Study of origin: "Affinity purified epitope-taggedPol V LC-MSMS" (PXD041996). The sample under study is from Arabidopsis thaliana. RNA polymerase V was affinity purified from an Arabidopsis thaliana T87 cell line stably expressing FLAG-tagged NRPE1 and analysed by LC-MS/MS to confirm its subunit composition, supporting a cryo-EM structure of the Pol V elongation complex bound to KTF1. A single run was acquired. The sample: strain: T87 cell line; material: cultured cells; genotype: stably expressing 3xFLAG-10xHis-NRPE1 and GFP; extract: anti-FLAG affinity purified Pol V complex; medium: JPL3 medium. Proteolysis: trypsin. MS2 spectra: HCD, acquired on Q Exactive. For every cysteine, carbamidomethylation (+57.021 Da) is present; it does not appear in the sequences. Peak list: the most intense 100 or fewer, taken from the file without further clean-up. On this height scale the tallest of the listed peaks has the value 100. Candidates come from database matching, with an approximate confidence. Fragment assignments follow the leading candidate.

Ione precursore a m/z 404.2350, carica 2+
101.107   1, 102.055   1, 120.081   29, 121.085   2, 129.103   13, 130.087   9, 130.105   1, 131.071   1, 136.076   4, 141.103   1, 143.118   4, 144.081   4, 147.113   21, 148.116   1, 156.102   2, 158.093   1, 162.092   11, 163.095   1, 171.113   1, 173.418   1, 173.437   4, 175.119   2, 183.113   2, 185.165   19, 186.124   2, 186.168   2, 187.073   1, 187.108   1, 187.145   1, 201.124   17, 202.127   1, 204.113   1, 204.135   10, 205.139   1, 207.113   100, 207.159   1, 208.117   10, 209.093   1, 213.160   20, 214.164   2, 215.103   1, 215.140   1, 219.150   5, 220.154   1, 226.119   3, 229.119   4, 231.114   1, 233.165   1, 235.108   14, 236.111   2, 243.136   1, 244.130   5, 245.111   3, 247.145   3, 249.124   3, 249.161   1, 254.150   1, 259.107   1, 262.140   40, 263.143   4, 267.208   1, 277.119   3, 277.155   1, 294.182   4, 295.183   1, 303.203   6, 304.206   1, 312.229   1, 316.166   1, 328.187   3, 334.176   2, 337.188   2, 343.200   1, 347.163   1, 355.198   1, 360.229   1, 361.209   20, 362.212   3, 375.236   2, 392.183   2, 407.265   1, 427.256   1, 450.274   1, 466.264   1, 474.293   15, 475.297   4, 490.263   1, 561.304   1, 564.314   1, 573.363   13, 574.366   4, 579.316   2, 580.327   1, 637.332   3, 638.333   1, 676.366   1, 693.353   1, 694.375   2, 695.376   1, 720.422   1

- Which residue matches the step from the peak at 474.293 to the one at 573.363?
  Peak-to-peak difference 99.070; matches valine (V), residue mass 99.068.

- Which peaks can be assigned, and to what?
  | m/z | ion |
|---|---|
| 147.113 | y1 +K |
| 262.140 | y2 +D |
| 361.209 | y3 +V |
| 474.293 | y4 +L |
| 573.363 | y5 +V |
| 235.108 | b2 +SF |
| 334.176 | b3 +V |
| 129.103 | y1-H2O |
| 130.087 | y1-NH3 |
| 244.130 | y2-H2O |
| 245.111 | y2-NH3 |
| 343.200 | y3-H2O |
| 316.166 | b3-H2O |
| 207.113 | a2 |
| 185.165 | int. VL-CO |
| 187.108 | int. VD-CO |
| 213.160 | int. VL |
| 215.103 | int. VD |
| 219.150 | int. FV-CO |
| 247.145 | int. FV |
| 312.229 | int. VLV |
| 328.187 | int. LVD |
| 360.229 | int. FVL |
| 427.256 | int. VLVD |
| 101.107 | Imm-K |
| 120.081 | Imm-F |
| 121.085 | Imm-F isotope |
| 130.105 | y1-H2O isotope |
| 148.116 | y1 isotope |
| 186.168 | int. VL-CO isotope |
| 208.117 | a2 isotope |
| 214.164 | int. VL isotope |
| 220.154 | int. FV-CO isotope |
| 236.111 | b2 isotope |
| 263.143 | y2 isotope |
| 362.212 | y3 isotope |
| 475.297 | y4 isotope |
| 574.366 | y5 isotope |

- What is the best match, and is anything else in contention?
  SFVLVDK (confident)

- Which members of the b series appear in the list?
  b2 and b3.

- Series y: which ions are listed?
  y1, y2, y3, y4 and y5.

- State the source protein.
  Phosphoglycerate mutase-like protein 2 (At1g58280, F4IBB2), residues 307 to 313 (not unique: other genes encoding it, 3).

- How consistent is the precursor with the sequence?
  Theoretical m/z 404.2342; mass error +2.0 ppm.